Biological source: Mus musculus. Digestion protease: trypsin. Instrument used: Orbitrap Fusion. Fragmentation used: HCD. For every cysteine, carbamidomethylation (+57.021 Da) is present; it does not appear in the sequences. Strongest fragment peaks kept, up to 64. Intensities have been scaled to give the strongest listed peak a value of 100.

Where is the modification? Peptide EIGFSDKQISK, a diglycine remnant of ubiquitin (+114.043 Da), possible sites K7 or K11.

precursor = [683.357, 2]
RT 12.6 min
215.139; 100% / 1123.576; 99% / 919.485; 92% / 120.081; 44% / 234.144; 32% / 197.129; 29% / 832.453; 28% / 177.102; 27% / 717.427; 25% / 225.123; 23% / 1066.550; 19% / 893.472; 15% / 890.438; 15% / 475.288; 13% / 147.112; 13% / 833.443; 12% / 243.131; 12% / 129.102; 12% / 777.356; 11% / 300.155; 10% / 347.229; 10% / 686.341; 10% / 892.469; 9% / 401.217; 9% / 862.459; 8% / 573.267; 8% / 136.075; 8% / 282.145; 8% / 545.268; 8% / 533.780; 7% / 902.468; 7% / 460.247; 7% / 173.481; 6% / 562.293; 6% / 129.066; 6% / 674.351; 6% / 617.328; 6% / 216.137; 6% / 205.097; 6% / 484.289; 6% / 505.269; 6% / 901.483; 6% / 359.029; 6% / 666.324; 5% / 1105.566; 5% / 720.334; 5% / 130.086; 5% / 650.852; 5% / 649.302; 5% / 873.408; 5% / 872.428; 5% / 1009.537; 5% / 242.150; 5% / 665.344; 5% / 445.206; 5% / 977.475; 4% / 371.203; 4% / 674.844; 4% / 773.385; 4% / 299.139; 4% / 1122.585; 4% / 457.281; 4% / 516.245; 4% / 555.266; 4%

The fragment evidence, y1 at 147.112, y2 at 234.144 and y4 at 475.288, agrees with K7 but not with K11. site: K7 | peptide: EIGFSDK(+114.04)QISK.

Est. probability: 99%
Matched peaks:
* 147.11 = y1
* 234.14 = y2
* 347.23 = y3
* 475.29 = y4
* 717.43 = y5
* 832.45 = y6
* 919.49 = y7
* 460.25 = y7(2+)
* 1066.55 = y8
* 533.78 = y8(2+)
* 1123.58 = y9
* 562.29 = y9(2+)
* 243.13 = b2
* 300.16 = b3
* 129.10 = y1-H2O
* 130.09 = y1-NH3
* 216.14 = y2-H2O
* 457.28 = y4-H2O
* 901.48 = y7-H2O
* 902.47 = y7-NH3
* 1105.57 = y9-H2O
* 225.12 = b2-H2O
* 282.15 = b3-H2O
* 516.25 = b5-H2O
* 873.41 = b7-H2O
* 215.14 = a2
* 674.35 = prec-H2O(2+)
* 674.84 = prec-NH3(2+)
* 177.10 = int(GF-CO)
* 205.10 = int(GF)
* 242.15 = int(QI)
* 371.20 = int(K(+114.04)Q)
* 445.21 = int(SDK(+114.04))
* 484.29 = int(K(+114.04)QI)
* 573.27 = int(SDK(+114.04)Q)
* 120.08 = Imm-F